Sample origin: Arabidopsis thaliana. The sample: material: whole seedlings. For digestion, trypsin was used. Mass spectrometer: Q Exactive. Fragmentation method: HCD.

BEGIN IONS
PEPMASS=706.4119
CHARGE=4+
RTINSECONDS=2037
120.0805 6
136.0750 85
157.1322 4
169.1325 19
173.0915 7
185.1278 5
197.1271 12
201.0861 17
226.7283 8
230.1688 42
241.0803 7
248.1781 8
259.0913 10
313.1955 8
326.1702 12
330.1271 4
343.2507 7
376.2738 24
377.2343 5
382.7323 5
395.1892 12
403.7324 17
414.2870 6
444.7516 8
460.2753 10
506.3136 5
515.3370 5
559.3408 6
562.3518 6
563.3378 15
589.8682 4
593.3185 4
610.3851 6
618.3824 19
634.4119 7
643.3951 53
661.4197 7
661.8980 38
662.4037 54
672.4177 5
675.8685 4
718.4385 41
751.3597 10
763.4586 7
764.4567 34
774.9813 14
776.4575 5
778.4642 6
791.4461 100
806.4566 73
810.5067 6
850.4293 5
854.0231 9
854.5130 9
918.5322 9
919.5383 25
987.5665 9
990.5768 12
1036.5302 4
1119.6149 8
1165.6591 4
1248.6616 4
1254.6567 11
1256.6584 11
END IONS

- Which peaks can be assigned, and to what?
    376.2738 y1+
  610.3851 y3+
  764.4567 y5+
  382.7323 y5++
  589.8682 y7++
  618.3824 y8++
  661.8980 y9++
  718.4385 y10++
  774.9813 y11++
  810.5067 y12++
  854.0231 y13++
  918.5322 y14++
  343.2507 b1+
  506.3136 b2+
  563.3378 b3+
  662.4037 b4+
  791.4461 b5+
  987.5665 b7+
  1256.6584 b10-H2O+
  634.4119 a4+
  763.4586 a5+
  157.1322 internal AI-CO
  169.1325 internal PV-CO
  185.1278 internal AI
  197.1271 internal PV
  326.1702 internal VEP
  559.3408 internal SGGK[TMT6plex]
  136.0750 immonium Y
  230.1688 whole tag
  854.5130 y13++ 13C

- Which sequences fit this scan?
  [TMT6plex]-LYGVEPVESAILSGGK[TMT6plex]PGPHK[TMT6plex] (firm)

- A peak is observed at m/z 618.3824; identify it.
  The signal at m/z 618.3824 is annotated y8++: the last 8 residues (GGKPGPHK), charge 2+.